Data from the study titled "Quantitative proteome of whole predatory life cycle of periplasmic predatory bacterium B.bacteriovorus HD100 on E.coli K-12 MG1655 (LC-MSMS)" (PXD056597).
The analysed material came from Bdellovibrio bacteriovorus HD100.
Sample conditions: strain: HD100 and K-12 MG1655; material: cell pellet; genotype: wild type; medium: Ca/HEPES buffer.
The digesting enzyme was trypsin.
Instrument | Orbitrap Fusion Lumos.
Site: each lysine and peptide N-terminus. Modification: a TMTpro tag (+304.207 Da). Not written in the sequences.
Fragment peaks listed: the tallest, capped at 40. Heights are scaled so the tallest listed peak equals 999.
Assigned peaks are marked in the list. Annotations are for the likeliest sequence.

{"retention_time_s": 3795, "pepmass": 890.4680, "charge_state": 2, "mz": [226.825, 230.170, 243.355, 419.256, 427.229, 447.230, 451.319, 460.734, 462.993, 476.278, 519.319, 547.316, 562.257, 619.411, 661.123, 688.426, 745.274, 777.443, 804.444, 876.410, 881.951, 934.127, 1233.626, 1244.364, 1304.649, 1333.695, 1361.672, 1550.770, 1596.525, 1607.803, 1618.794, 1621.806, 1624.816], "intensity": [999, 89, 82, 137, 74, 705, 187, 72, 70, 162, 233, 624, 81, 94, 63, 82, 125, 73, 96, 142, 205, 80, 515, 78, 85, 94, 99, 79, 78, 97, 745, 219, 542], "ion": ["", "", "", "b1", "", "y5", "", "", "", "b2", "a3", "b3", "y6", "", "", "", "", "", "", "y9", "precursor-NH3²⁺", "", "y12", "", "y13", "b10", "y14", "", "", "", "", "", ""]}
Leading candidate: NGAPFISINDSGGAR
Probability: 0.90
Lower-ranked matches: none found
PTMs: only the fixed ones; Calculated monoisotopic mass: 1778.9236 Da; Error: -1.2 ppm; Intensity explained: 43%; Bond coverage: 6 of 14; Precursor neutral mass: 1778.921 Da; Order not fixed by the main ion series: P4-I6, S7-N9, S11-R15